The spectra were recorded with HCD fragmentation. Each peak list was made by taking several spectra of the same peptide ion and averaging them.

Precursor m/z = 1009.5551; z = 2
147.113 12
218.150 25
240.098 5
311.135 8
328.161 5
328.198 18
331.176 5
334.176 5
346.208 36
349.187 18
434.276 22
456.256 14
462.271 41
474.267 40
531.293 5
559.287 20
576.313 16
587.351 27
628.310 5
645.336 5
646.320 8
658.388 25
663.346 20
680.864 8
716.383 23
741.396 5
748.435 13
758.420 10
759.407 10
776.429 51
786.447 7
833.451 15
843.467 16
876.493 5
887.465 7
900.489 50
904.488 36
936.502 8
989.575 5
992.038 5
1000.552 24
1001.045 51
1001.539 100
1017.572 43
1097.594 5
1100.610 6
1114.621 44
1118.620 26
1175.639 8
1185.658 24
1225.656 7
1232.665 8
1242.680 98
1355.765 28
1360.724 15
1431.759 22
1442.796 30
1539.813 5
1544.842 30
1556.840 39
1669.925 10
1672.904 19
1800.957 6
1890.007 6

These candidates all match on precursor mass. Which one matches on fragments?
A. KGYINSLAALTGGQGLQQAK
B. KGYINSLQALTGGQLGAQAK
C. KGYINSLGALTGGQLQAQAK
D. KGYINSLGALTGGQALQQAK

The answer is KGYINSLGALTGGQALQQAK, option D.

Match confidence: 99%
Marked peaks:
ion	m/z
y1	147.113
y2	218.150
y3	346.208
y4	474.267
y5	587.351
y6	658.388
y7	786.447
y8	843.467
y9	900.489
y10	1001.539
y11	1114.621
y12	1185.658
y13	1242.680
y14	1355.765
y15	1442.796
y16	1556.840
y17	1669.925
y19	1890.007
b3	349.187
b4	462.271
b5	576.313
b6	663.346
b7	776.429
b8	833.451
b9	904.488
b10	1017.572
b11	1118.620
b12	1175.639
b13	1232.665
b14	1360.724
b14++	680.864
b15	1431.759
b15++	716.383
b16	1544.842
b17	1672.904
b18	1800.957
b19++	936.502
y3-H2O	328.198
y4-H2O	456.256
y11-NH3	1097.594
y13-NH3	1225.656
y16-NH3	1539.813
b3-H2O	331.176
b5-NH3	559.287
b6-H2O	645.336
b6-NH3	646.320
b7-H2O	758.420
b7-NH3	759.407
b9-NH3	887.465
b11-H2O	1100.610
a4	434.276
a7	748.435
a9	876.493
a10	989.575
prec-H2O++	1000.552
prec-NH3++	1001.045
internal QQA	328.161
internal GYI	334.176